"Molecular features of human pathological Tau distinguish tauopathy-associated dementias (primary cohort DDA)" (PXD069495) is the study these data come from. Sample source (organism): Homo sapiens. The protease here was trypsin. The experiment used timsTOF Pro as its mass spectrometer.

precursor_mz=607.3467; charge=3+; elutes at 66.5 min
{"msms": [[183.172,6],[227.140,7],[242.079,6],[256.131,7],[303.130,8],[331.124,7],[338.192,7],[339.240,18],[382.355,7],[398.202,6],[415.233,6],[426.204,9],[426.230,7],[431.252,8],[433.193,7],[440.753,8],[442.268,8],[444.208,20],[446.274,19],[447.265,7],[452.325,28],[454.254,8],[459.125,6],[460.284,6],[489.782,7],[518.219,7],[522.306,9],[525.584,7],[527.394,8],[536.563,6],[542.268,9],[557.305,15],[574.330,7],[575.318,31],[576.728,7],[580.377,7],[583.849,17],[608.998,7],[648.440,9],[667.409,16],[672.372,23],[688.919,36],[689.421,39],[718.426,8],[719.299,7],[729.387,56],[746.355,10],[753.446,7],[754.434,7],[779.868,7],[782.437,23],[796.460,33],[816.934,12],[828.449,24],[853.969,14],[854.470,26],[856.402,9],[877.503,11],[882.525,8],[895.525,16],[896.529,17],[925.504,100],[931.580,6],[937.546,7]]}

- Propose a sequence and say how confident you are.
  LDSGAPIKIPVGPETLGR
Probability correct: 0.99

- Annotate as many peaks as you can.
  331.124 [internal DSGA], 339.240 [internal PIK], 426.204 [b5-H2O], 444.208 [b5], 446.274 [y4], 452.325 [internal PIKI], 454.254 [y9-H2O++], 557.305 [y5-H2O], 575.318 [y5], 583.849 [y11++], 648.440 [internal PIKIPV], 672.372 [y6], 688.919 [y13++], 689.421 [y13++ isotope], 729.387 [y7], 782.437 [b8], 796.460 [y16++], 828.449 [y8], 853.969 [y17++], 854.470 [y17++ isotope], 877.503 [b9-H2O], 895.525 [b9], 896.529 [b9 isotope], 925.504 [y9]

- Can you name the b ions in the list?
  b5, b8 and b9.

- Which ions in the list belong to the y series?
  y4, y5, y6, y7, y8, y9, y11, y13, y16 and y17.

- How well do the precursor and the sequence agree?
  The calculated value is m/z 607.3474, and the resulting error is -1.1 ppm.

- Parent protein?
  ATP synthase F(1) complex subunit beta, mitochondrial (ATP5F1B, P06576), residues 126 to 143.